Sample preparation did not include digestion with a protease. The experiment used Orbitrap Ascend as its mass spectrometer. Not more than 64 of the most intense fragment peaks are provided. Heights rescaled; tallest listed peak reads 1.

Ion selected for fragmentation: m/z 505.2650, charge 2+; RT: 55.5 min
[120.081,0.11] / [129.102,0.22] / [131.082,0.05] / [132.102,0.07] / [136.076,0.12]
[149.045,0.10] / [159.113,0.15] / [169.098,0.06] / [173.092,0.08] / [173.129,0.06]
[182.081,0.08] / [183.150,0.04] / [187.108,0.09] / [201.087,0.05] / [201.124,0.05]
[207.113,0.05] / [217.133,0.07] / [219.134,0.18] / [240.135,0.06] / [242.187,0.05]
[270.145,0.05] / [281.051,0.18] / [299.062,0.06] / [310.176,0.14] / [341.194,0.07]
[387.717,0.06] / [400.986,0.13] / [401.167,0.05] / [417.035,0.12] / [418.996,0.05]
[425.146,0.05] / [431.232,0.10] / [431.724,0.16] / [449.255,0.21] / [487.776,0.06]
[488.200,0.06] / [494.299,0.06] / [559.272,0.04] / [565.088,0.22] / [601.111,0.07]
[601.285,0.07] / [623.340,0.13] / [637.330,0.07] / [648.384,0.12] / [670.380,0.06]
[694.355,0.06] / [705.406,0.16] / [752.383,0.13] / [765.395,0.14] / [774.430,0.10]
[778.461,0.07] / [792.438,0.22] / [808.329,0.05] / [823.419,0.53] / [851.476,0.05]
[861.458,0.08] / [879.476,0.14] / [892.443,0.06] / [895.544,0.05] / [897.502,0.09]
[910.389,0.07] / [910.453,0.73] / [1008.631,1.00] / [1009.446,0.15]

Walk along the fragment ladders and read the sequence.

The neutral mass is 1008.515 Da for the 2+ precursor at m/z 505.2650.

In the y series, reading runs from the C-terminus and begins at water plus a proton (19.018):
y1 182.081: +163.063 = Y
y2 310.176: +128.095 = K
y4 494.299: +184.123 = a gap that fits A + L/I (order open)
y5 623.340: +129.041 = E
y6 752.383: +129.043 = E
y7 823.419: +71.036 = A
y8 910.453: +87.034 = S
Beyond the last y ion, up to the whole peptide (MH+): 99.07 = V

Putting the steps together: VSAEE<gap 184.123>KY. This is not a full sequence.

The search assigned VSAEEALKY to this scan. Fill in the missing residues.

184.123: AL, 184.121 by calculation
Total: 1008.513 Da calculated, 1008.515 Da from the precursor.

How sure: 0.99
Assignments: 136.076 is Imm-Y; 159.113 is a_2; 169.098 is b_2-H2O; 182.081 is y_1; 187.108 is b_2; 240.135 is b_3-H2O; 310.176 is y_2; 401.167 is internal AEEA; 494.299 is y_4; 623.340 is y_5; 752.383 is y_6; 823.419 is y_7; 892.443 is y_8-H2O; 910.453 is y_8
Looks chimeric with: SPRPPLGSSL (2+), giving 132.102 is y_1; 219.134 is y_2; 341.194 is b_3; 648.384 is b_6; 670.380 is y_7; 705.406 is b_7; 792.438 is b_8